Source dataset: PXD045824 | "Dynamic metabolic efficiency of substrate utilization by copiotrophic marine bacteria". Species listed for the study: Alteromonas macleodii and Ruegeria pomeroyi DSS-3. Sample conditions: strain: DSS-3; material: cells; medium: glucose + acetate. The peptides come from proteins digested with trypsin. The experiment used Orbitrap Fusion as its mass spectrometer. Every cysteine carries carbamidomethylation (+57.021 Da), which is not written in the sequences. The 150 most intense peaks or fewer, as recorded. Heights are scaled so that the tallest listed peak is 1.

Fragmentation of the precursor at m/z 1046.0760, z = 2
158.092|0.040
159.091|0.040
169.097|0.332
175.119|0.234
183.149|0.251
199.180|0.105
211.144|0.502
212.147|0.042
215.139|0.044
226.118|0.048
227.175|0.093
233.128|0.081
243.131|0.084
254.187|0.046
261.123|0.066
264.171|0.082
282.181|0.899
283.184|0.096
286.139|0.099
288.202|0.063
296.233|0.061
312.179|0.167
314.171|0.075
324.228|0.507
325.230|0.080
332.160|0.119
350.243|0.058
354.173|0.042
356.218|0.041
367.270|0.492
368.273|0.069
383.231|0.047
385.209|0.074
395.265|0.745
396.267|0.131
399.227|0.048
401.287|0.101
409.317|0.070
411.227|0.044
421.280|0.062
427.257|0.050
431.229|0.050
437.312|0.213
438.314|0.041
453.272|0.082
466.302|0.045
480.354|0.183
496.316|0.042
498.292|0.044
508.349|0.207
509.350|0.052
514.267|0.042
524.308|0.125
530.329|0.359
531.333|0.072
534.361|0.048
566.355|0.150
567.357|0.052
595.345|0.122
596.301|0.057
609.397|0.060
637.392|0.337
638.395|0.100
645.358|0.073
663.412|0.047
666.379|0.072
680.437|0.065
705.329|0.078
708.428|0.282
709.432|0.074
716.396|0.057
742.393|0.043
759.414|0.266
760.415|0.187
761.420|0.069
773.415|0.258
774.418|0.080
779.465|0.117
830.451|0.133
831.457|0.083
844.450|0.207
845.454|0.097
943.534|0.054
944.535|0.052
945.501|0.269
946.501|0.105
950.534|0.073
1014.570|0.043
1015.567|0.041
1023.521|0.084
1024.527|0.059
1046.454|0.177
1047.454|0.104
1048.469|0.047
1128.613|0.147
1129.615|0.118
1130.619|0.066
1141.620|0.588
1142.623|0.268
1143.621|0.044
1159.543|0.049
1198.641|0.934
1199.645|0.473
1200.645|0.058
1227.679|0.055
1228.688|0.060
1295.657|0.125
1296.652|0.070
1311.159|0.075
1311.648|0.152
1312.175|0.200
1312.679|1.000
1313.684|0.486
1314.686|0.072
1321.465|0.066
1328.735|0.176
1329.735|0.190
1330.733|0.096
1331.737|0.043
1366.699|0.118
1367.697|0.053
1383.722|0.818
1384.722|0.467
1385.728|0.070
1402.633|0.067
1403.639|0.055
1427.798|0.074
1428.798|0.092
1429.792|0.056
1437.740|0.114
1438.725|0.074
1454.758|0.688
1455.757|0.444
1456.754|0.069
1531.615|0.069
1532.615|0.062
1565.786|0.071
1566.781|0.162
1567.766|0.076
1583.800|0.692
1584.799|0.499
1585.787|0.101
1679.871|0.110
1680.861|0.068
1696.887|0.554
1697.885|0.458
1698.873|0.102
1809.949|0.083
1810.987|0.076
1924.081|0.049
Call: APLIIEAANGPVTAGADEILR (secure)
Molecular formula: C92H155N25O30; Calculated monoisotopic mass: 2090.1372 Da; Error: +0.1 ppm; Explained intensity: 76%; Bonds covered: 18 of 20; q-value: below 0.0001; Source protein: Glutamate dehydrogenase (SPO1743, Q5LSM4); Measured neutral mass: 2090.137 Da; Order taken from the database: A1-P2, P11-V12
Annotated peaks: y13 1312.679, y12 1198.641, b3 282.181, y14 1383.722, b4 395.265, y16 1583.800, y15 1454.758, y11 1141.620, y17 1696.887, int. PLI 324.228, int. PL 211.144, y16 13C 1584.799, a4 367.270, y13 13C 1313.684, y12 13C 1199.645, y14 13C 1384.722, y17 13C 1697.885, y15 13C 1455.757, y4 530.329, b6 637.392, b2 169.097, b7 708.428, y9 945.501, y11 13C 1142.623, y7 773.415, int. PL-CO 183.149, y1 175.119, int. PLII 437.312, y8 844.450, b5 508.349, a5 480.354, y16-NH3 1566.781, int. PLIIE 566.355, b4 13C 396.267, y13-NH3 1295.657, y14-NH3 1366.699, b8 779.465, y15-NH3 1437.740, y17-NH3 1679.871, y9 13C 946.501, int. LI-CO 199.180, y17 13C2 1698.873, y3 401.287, b6 13C 638.395, y8 13C 845.454, b3 13C 283.184, int. LI 227.175, int. IE 243.131, b3-H2O 264.171, y7 13C 774.418, int. PLI 13C 325.230, int. IEA 314.171, int. IEAA 385.209, b7 13C 709.432, y5 645.358, b10 950.534, y13 13C2 1314.686, y4 13C 531.333, y16-H2O 1565.786, y14 13C2 1385.728, y13-NH3 13C 1296.652, a4 13C 368.273, y15 13C2 1456.754, y17-NH3 13C 1680.861, a7 680.437, y2 288.202, a6 609.397, y12 13C2 1200.645, y6 716.396, y14-NH3 13C 1367.697, b5 13C 509.350, int. PLIIE 13C 567.357, int. IIEA 427.257, a3 254.187, y11 13C2 1143.621, int. IE-CO 215.139, int. PL 13C 212.147, int. PLII 13C 438.314, int. IIE 356.218, y1-NH3 158.092